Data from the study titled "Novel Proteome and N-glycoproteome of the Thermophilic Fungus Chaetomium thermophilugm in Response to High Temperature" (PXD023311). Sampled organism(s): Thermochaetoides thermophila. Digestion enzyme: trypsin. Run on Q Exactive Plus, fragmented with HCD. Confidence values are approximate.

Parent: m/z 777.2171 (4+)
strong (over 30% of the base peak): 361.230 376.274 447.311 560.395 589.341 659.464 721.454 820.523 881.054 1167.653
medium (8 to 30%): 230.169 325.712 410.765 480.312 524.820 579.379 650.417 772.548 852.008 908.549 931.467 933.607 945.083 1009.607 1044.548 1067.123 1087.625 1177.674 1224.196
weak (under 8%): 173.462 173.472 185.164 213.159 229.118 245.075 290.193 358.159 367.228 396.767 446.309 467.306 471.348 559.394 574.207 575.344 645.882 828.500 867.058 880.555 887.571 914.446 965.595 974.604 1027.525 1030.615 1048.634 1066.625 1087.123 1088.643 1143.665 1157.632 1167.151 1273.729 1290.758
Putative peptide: [TMT6plex]-HLVAAVLDELLK[TMT6plex]QENSDLVLAK[TMT6plex]
Probability: 99%
Alternative assignments: none
PTMs: a TMT 6/10/11-plex tag on the N-terminus, a TMT 6/10/11-plex tag on K12 and a TMT 6/10/11-plex tag on K22; Molecular formula: C132[13C]12H244N31[15N]3O40; Calculated mass: 3104.8418 Da; Precursor error: -0.8 ppm; Source protein: S-methyl-5'-thioadenosine phosphorylase (CTHT_0044080, G0S904); Measured neutral mass: 3104.839 Da; Order not shown by the fragments: none
Labelled peaks: y1 = 376.274, y2 = 447.311, y3 = 560.395, y4 = 659.464, y5 = 772.548, y6 = 887.571, y7 = 974.604, y8 = 1088.643, y11++ = 852.008, y12++ = 908.549, y15++ = 1087.123, y16++ = 1143.665, b1 = 367.228, b2 = 480.312, b3 = 579.379, b3++ = 290.193, b4 = 650.417, b4++ = 325.712, b5 = 721.454, b5++ = 361.230, b6 = 820.523, b6++ = 410.765, b7 = 933.607, b7++ = 467.306, b8 = 1048.634, b8++ = 524.820, b9 = 1177.674, b9++ = 589.341, b10 = 1290.758, b10++ = 645.882, b12++ = 881.054, b13++ = 945.083, b14++ = 1009.607, b15++ = 1066.625, b17++ = 1167.653, b18++ = 1224.196, b19++ = 1273.729, b8-H2O = 1030.615, int LV-CO = 185.164, int LV = 213.159, int LD = 229.118, int DE = 245.075, int LDE = 358.159, int LK[TMT6plex] = 471.348, whole tag = 230.169, b15++ M+1 = 1067.123, y15++ M+1 = 1087.625